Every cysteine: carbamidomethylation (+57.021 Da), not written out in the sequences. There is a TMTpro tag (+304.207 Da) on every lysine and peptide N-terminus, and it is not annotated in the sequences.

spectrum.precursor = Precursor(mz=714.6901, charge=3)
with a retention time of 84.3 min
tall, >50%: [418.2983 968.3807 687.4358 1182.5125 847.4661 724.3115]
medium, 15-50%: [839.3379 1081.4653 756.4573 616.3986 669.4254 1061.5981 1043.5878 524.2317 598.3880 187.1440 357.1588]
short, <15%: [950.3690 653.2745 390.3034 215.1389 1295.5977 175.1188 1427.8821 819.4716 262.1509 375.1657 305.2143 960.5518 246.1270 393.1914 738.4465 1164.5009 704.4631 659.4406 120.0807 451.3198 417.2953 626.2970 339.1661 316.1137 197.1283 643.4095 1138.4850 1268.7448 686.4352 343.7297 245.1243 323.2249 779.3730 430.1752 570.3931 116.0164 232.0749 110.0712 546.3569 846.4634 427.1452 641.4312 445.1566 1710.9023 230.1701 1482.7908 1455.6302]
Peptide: IPTACITIEDAEMMSR 0.99
Modifications: only the fixed ones; Theoretical neutral mass: 2141.0491 Da; Mass error: -0.3 ppm; Share of listed intensity explained: 82%; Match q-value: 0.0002; Stretches of unproven order: P2-T3
Ions assigned: 175.1188 y1 | 262.1509 y2 | 393.1914 y3 | 524.2317 y4 | 653.2745 y5 | 724.3115 y6 | 839.3379 y7 | 968.3807 y8 | 1081.4653 y9 | 1182.5125 y10 | 1295.5977 y11 | 1455.6302 y12 | 418.2983 b1 | 616.3986 b3 | 687.4358 b4 | 847.4661 b5 | 960.5518 b6 | 1061.5981 b7 | 245.1243 y2-NH3 | 950.3690 y8-H2O | 1164.5009 y10-H2O | 598.3880 b3-H2O | 669.4254 b4-H2O | 1043.5878 b7-H2O | 390.3034 a1 | 659.4406 a4 | 819.4716 a5 | 187.1440 int. IT-CO | 197.1283 int. IT-H2O | 215.1389 int. IT | 232.0749 int. AC | 316.1137 int. EDA | 430.1752 int. PTAC | 445.1566 int. EDAE | 305.2143 intact tag

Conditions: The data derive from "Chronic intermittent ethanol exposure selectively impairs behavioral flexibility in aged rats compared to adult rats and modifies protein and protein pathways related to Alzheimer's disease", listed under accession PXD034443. Sample source (organism): Rattus norvegicus. Sample conditions: material: hippocampus; time: aged (70 weeks old at start); tmt mix: ethanol gavage and water gavage rats; fraction: 23. The proteins had been digested by trypsin. The measurements were made on Q Exactive HF.